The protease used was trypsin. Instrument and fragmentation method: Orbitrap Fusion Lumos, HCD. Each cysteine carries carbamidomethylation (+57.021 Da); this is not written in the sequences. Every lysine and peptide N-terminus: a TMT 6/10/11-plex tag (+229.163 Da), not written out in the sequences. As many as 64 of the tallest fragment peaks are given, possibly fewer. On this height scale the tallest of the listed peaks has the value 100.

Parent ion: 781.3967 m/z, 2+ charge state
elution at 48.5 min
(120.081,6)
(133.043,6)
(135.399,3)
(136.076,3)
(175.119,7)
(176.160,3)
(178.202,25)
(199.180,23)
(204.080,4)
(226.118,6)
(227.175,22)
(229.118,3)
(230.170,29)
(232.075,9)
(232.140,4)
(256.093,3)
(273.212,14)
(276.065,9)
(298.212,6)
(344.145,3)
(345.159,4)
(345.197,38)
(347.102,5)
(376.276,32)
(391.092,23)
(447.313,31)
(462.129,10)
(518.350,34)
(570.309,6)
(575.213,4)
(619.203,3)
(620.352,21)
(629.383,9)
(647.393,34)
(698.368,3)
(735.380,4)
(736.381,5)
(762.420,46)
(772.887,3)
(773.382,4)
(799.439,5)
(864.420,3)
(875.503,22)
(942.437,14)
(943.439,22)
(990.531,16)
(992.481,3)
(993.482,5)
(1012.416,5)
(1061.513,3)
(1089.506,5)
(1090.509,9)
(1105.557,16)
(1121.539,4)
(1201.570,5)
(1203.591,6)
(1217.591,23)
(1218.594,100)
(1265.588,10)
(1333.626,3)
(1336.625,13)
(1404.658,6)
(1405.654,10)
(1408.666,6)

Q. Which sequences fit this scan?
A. DPQQEDFLQGR (99%)

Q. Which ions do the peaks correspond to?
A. 120.081 F immonium | 175.119 y1 | 230.170 tag ion | 232.140 y2 | 345.197 b1 | 570.309 b3 | 620.352 y5 | 698.368 b4 | 735.380 y6 | 772.887 precursor-NH3++ | 773.382 precursor-NH3++ M+1 | 864.420 y7 | 942.437 b6 | 992.481 y8 | 1061.513 a7 | 1089.506 b7 | 1217.591 y10

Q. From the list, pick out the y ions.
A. y1, y2, y5, y6, y7, y8 and y10.

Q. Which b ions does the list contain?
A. b1, b3, b4, b6 and b7.

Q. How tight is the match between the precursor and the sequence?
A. m/z calculated: 781.3940. Resulting error: +3.4 ppm.